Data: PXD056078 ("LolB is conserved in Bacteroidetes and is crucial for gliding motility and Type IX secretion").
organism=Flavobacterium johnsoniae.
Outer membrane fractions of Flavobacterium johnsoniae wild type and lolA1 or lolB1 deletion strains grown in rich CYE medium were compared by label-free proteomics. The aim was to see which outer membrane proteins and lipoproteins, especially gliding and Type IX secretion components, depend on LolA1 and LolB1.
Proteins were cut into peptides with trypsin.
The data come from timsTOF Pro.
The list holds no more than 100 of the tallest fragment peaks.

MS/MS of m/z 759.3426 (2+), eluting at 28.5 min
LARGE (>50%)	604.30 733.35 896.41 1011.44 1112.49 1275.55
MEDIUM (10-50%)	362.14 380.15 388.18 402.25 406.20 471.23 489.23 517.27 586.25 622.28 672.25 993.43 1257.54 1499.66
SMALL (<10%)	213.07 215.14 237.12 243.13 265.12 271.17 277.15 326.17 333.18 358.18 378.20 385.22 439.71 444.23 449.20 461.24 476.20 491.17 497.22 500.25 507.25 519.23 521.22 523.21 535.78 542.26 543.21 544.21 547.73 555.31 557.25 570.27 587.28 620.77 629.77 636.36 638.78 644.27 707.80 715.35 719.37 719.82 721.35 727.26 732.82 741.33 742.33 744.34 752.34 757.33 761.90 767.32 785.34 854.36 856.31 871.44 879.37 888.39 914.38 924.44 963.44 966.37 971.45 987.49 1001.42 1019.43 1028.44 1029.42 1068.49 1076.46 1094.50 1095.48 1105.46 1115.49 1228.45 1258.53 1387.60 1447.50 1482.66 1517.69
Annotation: 402.25 -> y3 +NLR, 517.27 -> y4 +D, 733.35 -> y6 +ES, 896.41 -> y7 +Y, 1011.44 -> y8 +D, 1112.49 -> y9 +T, 1275.55 -> y10 +Y, 243.13 -> b2 +EL, 406.20 -> b3 +Y, 507.25 -> b4 +T, 622.28 -> b5 +D, 785.34 -> b6 +Y, 914.38 -> b7 +E, 1001.42 -> b8 +S, 385.22 -> y3-NH3, 500.25 -> y4-NH3, 587.28 -> y5-NH3, 993.43 -> y8-H2O, 497.22 -> y8-H2O++, 1095.48 -> y9-NH3, 1257.54 -> y10-H2O, 1258.53 -> y10-NH3, 629.77 -> y10-NH3++, 388.18 -> b3-H2O, 489.23 -> b4-H2O, 767.32 -> b6-H2O, 215.14 -> a2, 378.20 -> a3, 1517.69 -> precursor, 265.12 -> internal YT, 362.14 -> internal YTD-H2O, 380.15 -> internal YTD, 543.21 -> internal YTDY
Candidates:
* ELYTDYESDNLR (very strong)
PTMs: none | Chemical formula: C65H96N16O26 | Precursor mass error: +1.6 ppm | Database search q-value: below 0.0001 | Precursor neutral mass: 1516.671 Da | Order taken from the database: E1-L2, N10-R12